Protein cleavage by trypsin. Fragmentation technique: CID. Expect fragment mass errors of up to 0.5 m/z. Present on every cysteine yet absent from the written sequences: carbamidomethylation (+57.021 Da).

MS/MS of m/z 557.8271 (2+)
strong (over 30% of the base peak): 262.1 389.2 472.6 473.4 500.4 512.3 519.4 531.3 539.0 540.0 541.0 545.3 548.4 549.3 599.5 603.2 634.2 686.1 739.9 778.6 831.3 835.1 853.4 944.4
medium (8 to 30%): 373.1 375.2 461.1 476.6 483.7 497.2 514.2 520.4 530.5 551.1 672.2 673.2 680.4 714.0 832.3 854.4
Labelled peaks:
mz,ion
262.1,y2
375.2,y3
603.2,y5
831.3,y7
944.4,y8
472.6,y8 2+
512.3,b5
853.4,b8
832.3,y7 isotope
854.4,b8 isotope
What it could be:
- GIIDLDILSR: near certain
Calculated monoisotopic mass: 1113.6394 Da | Measured neutral mass: 1113.640 Da